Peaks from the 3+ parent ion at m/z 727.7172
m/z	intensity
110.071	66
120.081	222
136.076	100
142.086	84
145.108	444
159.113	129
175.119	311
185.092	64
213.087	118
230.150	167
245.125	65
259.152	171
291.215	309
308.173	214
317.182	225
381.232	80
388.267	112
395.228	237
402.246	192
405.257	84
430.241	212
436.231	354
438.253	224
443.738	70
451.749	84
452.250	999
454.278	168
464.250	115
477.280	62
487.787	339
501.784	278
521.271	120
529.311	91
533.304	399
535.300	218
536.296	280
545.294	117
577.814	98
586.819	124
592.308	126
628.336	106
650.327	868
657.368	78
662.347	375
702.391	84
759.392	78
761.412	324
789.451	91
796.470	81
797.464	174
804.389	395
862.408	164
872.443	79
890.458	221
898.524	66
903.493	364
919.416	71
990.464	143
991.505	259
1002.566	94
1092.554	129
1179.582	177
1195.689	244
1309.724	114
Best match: [+144.1021]-WK[+144.1021]GENVSTTEVEGTLSR 0.99
Modifications: an iTRAQ 4-plex tag on the N-terminus and an iTRAQ 4-plex tag on K2
Chemical formula: C88[13C]6H153N25[15N]2O32
Precursor error: -0.9 ppm
Backbone bonds with an ion: 10 of 16
Residues the ladder does not order: W1-E4, G13-S16
Peak annotations:
110.071	66	n/a
120.081	222	n/a
136.076	100	n/a
142.086	84	n/a
145.108	444	whole tag
159.113	129	n/a
175.119	311	y1
185.092	64	n/a
213.087	118	n/a
230.150	167	n/a
245.125	65	y2-NH3
259.152	171	n/a
291.215	309	n/a
308.173	214	n/a
317.182	225	n/a
381.232	80	n/a
388.267	112	n/a
395.228	237	b4(2+)
402.246	192	n/a
405.257	84	n/a
430.241	212	n/a
436.231	354	n/a
438.253	224	n/a
443.738	70	b5-NH3(2+)
451.749	84	n/a
452.250	999	b5(2+)
454.278	168	n/a
464.250	115	n/a
477.280	62	n/a
487.787	339	n/a
501.784	278	b6(2+)
521.271	120	n/a
529.311	91	n/a
533.304	399	y5
535.300	218	n/a
536.296	280	b7-H2O(2+)
545.294	117	n/a
577.814	98	n/a
586.819	124	b8-H2O(2+)
592.308	126	n/a
628.336	106	n/a
650.327	868	n/a
657.368	78	n/a
662.347	375	y6
702.391	84	n/a
759.392	78	n/a
761.412	324	y7
789.451	91	b4
796.470	81	n/a
797.464	174	n/a
804.389	395	n/a
862.408	164	n/a
872.443	79	y8-H2O
890.458	221	y8
898.524	66	n/a
903.493	364	b5
919.416	71	n/a
990.464	143	n/a
991.505	259	y9
1002.566	94	b6
1092.554	129	y10
1179.582	177	y11
1195.689	244	n/a
1309.724	114	n/a

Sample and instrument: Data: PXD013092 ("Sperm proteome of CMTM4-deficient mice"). organism=Mus musculus. The sample: material: sperm; itraq mix: Cmtm4 knockout and wild type. Digestion: trypsin. MS used: Q Exactive.